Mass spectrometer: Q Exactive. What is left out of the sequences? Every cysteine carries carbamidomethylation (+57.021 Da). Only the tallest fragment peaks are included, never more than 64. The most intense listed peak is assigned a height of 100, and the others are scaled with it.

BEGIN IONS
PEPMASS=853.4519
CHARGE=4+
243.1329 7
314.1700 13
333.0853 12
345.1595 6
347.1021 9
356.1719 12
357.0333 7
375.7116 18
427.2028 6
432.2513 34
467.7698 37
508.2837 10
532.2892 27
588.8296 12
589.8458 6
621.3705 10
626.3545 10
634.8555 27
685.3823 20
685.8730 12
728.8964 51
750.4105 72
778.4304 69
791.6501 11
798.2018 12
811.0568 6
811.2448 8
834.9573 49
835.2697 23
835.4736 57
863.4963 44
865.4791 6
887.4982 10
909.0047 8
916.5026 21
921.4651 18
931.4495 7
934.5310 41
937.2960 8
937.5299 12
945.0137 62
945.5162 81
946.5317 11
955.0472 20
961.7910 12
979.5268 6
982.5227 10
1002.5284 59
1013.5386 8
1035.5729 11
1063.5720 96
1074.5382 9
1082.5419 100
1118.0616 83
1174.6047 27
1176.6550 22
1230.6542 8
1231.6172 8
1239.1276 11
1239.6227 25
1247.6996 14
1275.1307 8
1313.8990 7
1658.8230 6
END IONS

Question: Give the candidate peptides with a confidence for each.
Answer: {"HLGSLLELAELACDGYLVSTPQRPPLYLER": "secure"}

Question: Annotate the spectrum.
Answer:
* 243.13 = int. LE
* 314.17 = int. ELA
* 333.09 = int. CDG
* 345.16 = int. LAC
* 347.10 = int. ACD
* 375.71 = b7++
* 432.25 = b8++
* 467.77 = b9++
* 508.28 = b5
* 532.29 = b10++
* 588.83 = b11++
* 621.37 = b6
* 634.86 = y10++
* 685.38 = y11++
* 685.87 = y11++ M+1
* 728.90 = y12++
* 750.41 = b7
* 778.43 = y13++
* 863.50 = b8
* 887.50 = y7
* 916.50 = y15++
* 934.53 = b9
* 945.01 = y16++
* 945.52 = y16++ M+1
* 1002.53 = y17++
* 1035.57 = a10
* 1063.57 = b10
* 1082.54 = y18++
* 1118.06 = y19++
* 1174.60 = y20++
* 1176.66 = b11
* 1239.13 = y21++
* 1239.62 = y21++ M+1
* 1247.70 = b12

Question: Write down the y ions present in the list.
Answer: y7, y10, y11, y12, y13, y15, y16, y17, y18, y19, y20 and y21.